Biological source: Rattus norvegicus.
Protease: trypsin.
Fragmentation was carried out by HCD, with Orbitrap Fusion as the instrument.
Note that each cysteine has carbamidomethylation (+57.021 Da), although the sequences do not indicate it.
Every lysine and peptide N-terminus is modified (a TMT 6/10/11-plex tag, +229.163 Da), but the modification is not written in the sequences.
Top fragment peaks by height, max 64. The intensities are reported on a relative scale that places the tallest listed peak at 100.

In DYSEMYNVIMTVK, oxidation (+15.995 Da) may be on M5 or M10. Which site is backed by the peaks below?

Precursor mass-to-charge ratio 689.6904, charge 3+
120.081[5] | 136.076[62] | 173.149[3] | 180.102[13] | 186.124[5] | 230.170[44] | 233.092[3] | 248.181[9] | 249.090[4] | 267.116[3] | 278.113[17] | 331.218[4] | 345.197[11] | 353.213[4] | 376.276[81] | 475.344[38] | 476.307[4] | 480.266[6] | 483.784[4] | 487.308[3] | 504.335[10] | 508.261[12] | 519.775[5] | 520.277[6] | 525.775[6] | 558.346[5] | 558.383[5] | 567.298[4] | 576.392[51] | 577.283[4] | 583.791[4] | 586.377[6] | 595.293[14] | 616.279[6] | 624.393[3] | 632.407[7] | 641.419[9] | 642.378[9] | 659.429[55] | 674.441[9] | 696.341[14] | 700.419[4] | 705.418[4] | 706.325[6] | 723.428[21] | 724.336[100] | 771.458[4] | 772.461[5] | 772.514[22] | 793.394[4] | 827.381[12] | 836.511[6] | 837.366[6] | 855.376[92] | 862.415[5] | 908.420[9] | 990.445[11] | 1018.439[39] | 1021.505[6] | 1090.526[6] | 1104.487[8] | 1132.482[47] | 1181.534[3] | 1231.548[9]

Site = M10; peptide = DYSEMYNVIM(+15.99)TVK. It is M10, and not M5, that fits b5 at 855.376, b6 at 1018.439 and b7 at 1132.482.

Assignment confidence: 0.99
Explained peaks: 376.276 -> y1 | 475.344 -> y2 | 576.392 -> y3 | 723.428 -> y4 | 836.511 -> y5 | 345.197 -> b1 | 508.261 -> b2 | 595.293 -> b3 | 724.336 -> b4 | 855.376 -> b5 | 1018.439 -> b6 | 1132.482 -> b7 | 1231.548 -> b8 | 558.383 -> y3-H2O | 659.429 -> y4-CH4SO | 705.418 -> y4-H2O | 353.213 -> y4-H2O++ | 772.514 -> y5-CH4SO | 577.283 -> b3-H2O | 706.325 -> b4-H2O | 837.366 -> b5-H2O | 480.266 -> a2 | 567.298 -> a3 | 696.341 -> a4 | 827.381 -> a5 | 990.445 -> a6 | 1104.487 -> a7 | 249.090 -> M(+15.99)T internal | 278.113 -> YN internal | 136.076 -> imm Y | 230.170 -> tag ion